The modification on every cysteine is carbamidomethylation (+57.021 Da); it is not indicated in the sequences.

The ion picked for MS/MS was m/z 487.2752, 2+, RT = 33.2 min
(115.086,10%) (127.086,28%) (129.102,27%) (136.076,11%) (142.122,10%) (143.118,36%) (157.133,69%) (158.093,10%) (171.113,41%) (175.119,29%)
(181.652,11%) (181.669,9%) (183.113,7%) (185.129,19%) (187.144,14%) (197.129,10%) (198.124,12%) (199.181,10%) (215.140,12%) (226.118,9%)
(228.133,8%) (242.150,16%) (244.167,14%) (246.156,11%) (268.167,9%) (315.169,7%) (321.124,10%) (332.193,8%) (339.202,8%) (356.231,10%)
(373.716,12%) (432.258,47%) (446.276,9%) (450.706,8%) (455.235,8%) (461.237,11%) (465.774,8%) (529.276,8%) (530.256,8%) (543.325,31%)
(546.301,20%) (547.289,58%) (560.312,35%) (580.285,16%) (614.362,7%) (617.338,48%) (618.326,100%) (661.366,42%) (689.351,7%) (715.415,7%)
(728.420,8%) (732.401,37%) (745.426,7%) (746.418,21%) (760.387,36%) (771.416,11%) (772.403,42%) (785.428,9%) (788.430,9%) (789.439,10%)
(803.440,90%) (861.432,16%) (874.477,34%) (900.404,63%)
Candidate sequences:
* VAAATNSLAR, probability 99%
Mods: none; Elemental formula: C40H72N14O14; Monoisotopic mass: 972.5352 Da; Precursor mass error: +0.6 ppm; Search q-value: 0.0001; Source protein: Probable helicase HelY (helY, P9WMR1); Location: 697-706; Species: Mycobacterium tuberculosis; Neutral mass: 972.536 Da
Fragment annotation:
ion	m/z
y1	175.12
y2	246.16
y4	446.28
y5	560.31
y6	661.37
y7	732.40
y8	803.44
y9	874.48
b2	171.11
b3	242.15
y1-NH3	158.09
y8-H2O	785.43
a2	143.12
NSL internal	315.17
Probably mixed in: LTAEVENAK (2+, m/z 487.76): b2 215.14, y3 332.19, y4 461.24, y6 689.35, y7 760.39, y8 861.43

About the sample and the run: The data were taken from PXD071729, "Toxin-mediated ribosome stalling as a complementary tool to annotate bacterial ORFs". Taxon: Mycobacterium tuberculosis H37Rv. The digesting enzyme was trypsin. Mass spectrometer used: Orbitrap Eclipse.